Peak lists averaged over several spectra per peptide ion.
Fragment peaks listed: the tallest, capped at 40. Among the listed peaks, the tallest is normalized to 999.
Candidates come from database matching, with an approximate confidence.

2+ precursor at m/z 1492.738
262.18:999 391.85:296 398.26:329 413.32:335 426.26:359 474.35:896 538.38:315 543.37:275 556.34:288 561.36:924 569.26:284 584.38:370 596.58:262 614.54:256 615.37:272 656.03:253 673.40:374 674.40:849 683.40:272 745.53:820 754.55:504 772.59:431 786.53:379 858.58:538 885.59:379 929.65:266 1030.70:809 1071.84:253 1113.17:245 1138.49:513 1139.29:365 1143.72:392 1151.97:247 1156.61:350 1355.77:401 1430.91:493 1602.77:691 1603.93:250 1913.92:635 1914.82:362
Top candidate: VVSAADASAIGEPVDGDSEAITALALSPDSR
Estimated confidence: confident
PTMs: none
Formula: C125H206N34O50
Explained intensity: 66%
Bonds covered: 16 of 30
Stretches of unproven order: V1-D6, S8-A9, G11-E12, P13-D15, G16-D17, S18-A20, P28-D29, S30-R31
Matched peaks: 262.18 -> y2+, 474.35 -> y4+, 561.36 -> y5+, 674.40 -> y6+, 745.53 -> y7+, 858.58 -> y8+, 929.65 -> y9+, 1030.70 -> y10+, 1143.72 -> y11+, 1430.91 -> y14+, 1602.77 -> y16+, 1913.92 -> y19+, 543.37 -> b6+, 614.54 -> b7+, 772.59 -> b9+, 885.59 -> b10+, 1071.84 -> b12+, 596.58 -> b7-H2O+, 683.40 -> b8-H2O+, 754.55 -> b9-H2O+, 1603.93 -> y16+ isotope, 1914.82 -> y19+ isotope

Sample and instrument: Species: Zea mays. The fragmentation method was HCD. MS2 resolution: low (0.5 m/z tolerance).